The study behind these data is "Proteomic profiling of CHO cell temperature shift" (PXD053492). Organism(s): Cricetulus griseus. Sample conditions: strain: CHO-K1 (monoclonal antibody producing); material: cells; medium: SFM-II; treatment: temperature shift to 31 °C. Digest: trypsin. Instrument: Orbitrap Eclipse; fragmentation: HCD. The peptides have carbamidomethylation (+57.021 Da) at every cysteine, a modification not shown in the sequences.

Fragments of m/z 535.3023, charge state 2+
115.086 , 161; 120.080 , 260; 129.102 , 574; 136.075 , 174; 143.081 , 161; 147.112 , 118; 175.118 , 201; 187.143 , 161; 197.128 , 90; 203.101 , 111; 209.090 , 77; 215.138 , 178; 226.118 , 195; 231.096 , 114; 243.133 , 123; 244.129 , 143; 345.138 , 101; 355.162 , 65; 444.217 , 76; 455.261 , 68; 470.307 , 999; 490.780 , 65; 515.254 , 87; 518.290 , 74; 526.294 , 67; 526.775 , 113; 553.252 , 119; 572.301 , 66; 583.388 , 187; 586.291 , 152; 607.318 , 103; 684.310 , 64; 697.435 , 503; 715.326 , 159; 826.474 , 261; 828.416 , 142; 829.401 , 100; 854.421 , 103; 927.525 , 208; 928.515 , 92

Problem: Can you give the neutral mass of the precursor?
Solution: In daltons, 1068.590, from (m/z − 1.00728) × 2.

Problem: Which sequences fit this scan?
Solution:
- AATENIPVVR 0.99

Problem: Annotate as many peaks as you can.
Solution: 115.09 [a2+] | 143.08 [b2+] | 175.12 [y1+] | 197.13 [int PV] | 203.10 [int TE-CO] | 226.12 [b3-H2O+] | 231.10 [int TE] | 244.13 [b3+] | 345.14 [int TEN] | 355.16 [b4-H2O+] | 455.26 [y8-H2O++] | 470.31 [y4+] | 490.78 [y9-H2O++] | 526.29 [precursor-H2O++] | 583.39 [y5+] | 697.44 [y6+] | 826.47 [y7+] | 927.53 [y8+]
Likely co-fragmented peptide: ELLEAAGPDR (2+), giving 243.13 [b2+] | 444.22 [y4+] | 515.25 [y5+] | 586.29 [y6+] | 828.42 [y8+]